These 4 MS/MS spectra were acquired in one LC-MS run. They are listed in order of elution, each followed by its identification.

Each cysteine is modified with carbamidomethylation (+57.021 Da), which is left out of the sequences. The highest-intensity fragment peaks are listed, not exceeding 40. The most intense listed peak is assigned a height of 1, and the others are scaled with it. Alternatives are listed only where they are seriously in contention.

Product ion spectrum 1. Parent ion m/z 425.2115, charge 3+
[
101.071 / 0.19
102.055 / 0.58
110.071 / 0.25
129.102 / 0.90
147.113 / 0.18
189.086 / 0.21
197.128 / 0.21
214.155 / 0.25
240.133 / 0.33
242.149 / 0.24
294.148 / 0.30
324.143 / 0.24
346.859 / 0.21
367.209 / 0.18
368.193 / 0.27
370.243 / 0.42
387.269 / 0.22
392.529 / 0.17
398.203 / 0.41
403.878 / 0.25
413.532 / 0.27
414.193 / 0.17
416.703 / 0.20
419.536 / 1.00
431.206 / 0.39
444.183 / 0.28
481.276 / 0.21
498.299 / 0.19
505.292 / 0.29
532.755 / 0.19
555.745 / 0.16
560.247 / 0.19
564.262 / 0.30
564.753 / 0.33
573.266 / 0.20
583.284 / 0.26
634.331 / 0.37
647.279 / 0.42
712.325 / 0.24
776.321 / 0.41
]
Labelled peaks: 147.113 [y(1) +K], 294.148 [y(2) +M(ox)], 431.206 [y(3) +H], 560.247 [y(4) +E], 647.279 [y(5) +S], 324.143 [y(5)^2], 776.321 [y(6) +E], 573.266 [y(9)^2 +QIQ], 370.243 [b(3) +KQI], 498.299 [b(4) +Q], 564.262 [b(9)^2], 129.102 [y(1)-H2O], 367.209 [y(3)-CH4SO], 583.284 [y(5)-CH4SO], 712.325 [y(6)-CH4SO], 444.183 [y(7)-NH3^2], 564.753 [y(9)-NH3^2], 240.133 [b(2)-NH3], 481.276 [b(4)-NH3], 555.745 [b(9)-NH3^2], 403.878 [precursor-CH4SO^3], 419.536 [precursor-NH3^3], 214.155 [QI-CO internal], 242.149 [QI internal], 101.071 [immonium Q], 102.055 [immonium E], 110.071 [immonium H]
Putative peptide: KQIQESEHM(ox)K
Confidence in the match: 0.99
Next best: nothing close
Mods: oxidation on M9 | Formula: C52H88N16O19S | Precursor mass error: -0.4 ppm | Source protein: Myosin light chain kinase, smooth muscle (MYLK, Q15746) | Residues: 1276-1285

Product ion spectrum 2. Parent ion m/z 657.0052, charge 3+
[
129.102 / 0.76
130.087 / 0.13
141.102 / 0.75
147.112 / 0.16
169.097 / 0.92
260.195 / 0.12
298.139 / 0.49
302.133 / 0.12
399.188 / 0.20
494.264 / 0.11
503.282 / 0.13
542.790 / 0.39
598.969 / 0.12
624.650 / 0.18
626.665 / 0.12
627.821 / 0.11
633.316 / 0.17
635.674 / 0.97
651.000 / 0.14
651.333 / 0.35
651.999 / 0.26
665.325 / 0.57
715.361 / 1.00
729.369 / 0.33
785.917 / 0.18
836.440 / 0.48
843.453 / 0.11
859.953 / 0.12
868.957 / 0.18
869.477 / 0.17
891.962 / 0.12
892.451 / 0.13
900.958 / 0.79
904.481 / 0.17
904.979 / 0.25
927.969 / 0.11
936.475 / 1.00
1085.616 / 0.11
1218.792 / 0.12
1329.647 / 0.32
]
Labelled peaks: 147.112 [y(1) +K], 260.195 [y(2) +L], 503.282 [y(4) +EN], 715.361 [y(6) +PD], 843.453 [y(7) +K], 1329.647 [y(12)], 665.325 [y(12)^2], 729.369 [y(13)^2 +K], 785.917 [y(14)^2 +L], 836.440 [y(15)^2 +T], 900.958 [y(16)^2 +E], 936.475 [y(17)^2 +A], 624.650 [y(17)^3], 169.097 [b(2) +PA], 298.139 [b(3) +E], 399.188 [b(4) +T], 627.821 [b(12)^2], 129.102 [y(1)-H2O], 130.087 [y(1)-NH3], 868.957 [y(16)-CH4SO^2], 891.962 [y(16)-H2O^2], 892.451 [y(16)-NH3^2], 904.481 [y(17)-CH4SO^2], 927.969 [y(17)-NH3^2], 494.264 [b(5)-H2O], 141.102 [a(2)], 635.674 [precursor-CH4SO^3], 651.000 [precursor-H2O^3], 651.333 [precursor-NH3^3], 302.133 [AET internal], 904.979 [y(17)-CH4SO^2+i]
Putative peptide: PAETLKPM(ox)GNAKPDENLK
Confidence in the match: 0.99
Next best: nothing close
Mods: oxidation on M8 | Formula: C84H141N23O29S | Precursor mass error: -2.5 ppm | Source protein: Myosin light chain kinase, smooth muscle (MYLK, Q15746) | Residues: 1043-1060

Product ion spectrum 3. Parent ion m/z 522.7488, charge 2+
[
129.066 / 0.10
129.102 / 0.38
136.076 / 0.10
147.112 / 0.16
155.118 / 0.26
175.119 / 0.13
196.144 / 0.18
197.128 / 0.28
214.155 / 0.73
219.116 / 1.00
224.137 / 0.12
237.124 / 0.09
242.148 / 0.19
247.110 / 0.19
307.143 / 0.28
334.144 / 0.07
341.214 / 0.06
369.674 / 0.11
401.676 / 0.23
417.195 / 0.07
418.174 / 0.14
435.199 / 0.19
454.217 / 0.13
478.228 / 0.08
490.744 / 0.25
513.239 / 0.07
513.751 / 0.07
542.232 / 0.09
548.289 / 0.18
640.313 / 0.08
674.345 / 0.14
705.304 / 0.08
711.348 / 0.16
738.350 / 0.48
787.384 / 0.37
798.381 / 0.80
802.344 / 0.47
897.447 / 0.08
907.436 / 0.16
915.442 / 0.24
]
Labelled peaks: 147.112 [y(1) +K], 307.143 [y(2) +C], 435.199 [y(3) +Q], 548.289 [y(4) +I], 711.348 [y(5) +Y], 798.381 [y(6) +S], 897.447 [y(7) +V], 247.110 [b(2) +M(ox)V], 334.144 [b(3) +S], 738.350 [b(6) +YIQ], 129.102 [y(1)-H2O], 418.174 [y(3)-NH3], 674.345 [b(6)-CH4SO], 219.116 [a(2)], 490.744 [precursor-CH4SO^2], 214.155 [IQ-CO internal], 242.148 [IQ internal], 136.076 [immonium Y]
Putative peptide: M(ox)VSYIQCK
Confidence in the match: 0.90
Next best: nothing close
Mods: oxidation on M1 | Formula: C44H73N11O14S2 | Precursor mass error: +4.8 ppm | Source protein: Ubiquitin carboxyl-terminal hydrolase 7 (USP7, Q93009) | Residues: 328-335

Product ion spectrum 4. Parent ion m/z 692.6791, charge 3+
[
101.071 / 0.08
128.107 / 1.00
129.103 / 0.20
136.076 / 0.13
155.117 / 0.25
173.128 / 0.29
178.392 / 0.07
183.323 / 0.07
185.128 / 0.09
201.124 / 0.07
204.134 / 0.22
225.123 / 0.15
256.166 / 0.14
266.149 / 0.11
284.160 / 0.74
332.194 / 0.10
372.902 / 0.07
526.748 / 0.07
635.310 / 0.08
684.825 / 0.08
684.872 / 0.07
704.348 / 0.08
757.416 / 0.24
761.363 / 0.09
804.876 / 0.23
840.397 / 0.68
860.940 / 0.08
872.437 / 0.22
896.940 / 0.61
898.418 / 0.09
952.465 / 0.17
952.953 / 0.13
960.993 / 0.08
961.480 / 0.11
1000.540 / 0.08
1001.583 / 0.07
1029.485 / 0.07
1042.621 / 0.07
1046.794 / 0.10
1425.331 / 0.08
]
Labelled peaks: 204.134 [y(2) +GK], 332.194 [y(3) +Q], 757.416 [y(7)], 872.437 [y(8) +D], 1000.540 [y(9) +K], 761.363 [y(13)^2], 804.876 [y(14)^2 +S], 840.397 [y(15)^2 +A], 896.940 [y(16)^2 +I], 284.160 [b(2) +(ac)-LQ], 129.103 [y(1)-H2O], 266.149 [b(2)-H2O], 128.107 [a(1)], 256.166 [a(2)], 185.128 [IA internal], 101.071 [immonium Q], 136.076 [immonium Y]
Putative peptide: (ac)-LQIASDENYKDPTNLQGK
Confidence in the match: 0.99
Next best: nothing close
Mods: acetylation on the N-terminus | Formula: C89H142N24O33 | Precursor mass error: -0.8 ppm | Source protein: Spectrin alpha chain, non-erythrocytic 1 (SPTAN1, Q13813) | Residues: 64-81

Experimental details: The specimen is from Homo sapiens. Proteolysis: trypsin. Fragmentation: HCD.